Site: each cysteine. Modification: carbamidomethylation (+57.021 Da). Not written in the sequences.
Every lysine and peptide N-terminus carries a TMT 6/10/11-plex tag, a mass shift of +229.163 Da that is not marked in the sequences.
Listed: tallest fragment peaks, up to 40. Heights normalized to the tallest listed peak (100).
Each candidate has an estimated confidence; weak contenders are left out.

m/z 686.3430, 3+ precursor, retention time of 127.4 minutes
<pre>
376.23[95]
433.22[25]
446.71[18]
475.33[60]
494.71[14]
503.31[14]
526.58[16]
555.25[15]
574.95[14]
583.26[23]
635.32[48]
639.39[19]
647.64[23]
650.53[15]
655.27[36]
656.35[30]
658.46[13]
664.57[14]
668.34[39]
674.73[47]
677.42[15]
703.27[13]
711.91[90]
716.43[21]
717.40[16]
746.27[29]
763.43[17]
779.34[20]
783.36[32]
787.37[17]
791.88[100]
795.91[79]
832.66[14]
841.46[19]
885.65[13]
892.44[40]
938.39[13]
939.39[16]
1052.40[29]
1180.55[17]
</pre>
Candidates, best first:
1) GSFEELCQNQCVK - 0.99
Modified residues: only the fixed ones
Precursor mass error: -2.5 ppm
Cleavages seen: 8 of 12
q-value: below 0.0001
Measured neutral mass: 2056.007 Da
Residues whose order the peaks leave open: G1-E5
Fragment matches:
b11^2: 791.88
y1: 376.23
b10^2: 711.91
y2: 475.33
y3: 635.32
b6: 892.44
b7: 1052.40
b9^2: 647.64
y7^2: 583.26
b5: 779.34
b12^2: 841.46
b6^2: 446.71
b8: 1180.55
y4: 763.43
b7^2: 526.58
y6^2 or b3-18: 503.31

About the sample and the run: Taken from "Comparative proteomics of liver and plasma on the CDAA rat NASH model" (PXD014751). The sample under study is from Rattus norvegicus. The sample: strain: Han Wistar (RjHan:WI); time: 12 weeks on diet; diet: CDAA and CSAA animals mixed in one TMT plex. The digesting enzyme was trypsin. Note that the data were acquired on Orbitrap Fusion Lumos with CID fragmentation. MS2 resolution: low (0.5 m/z tolerance).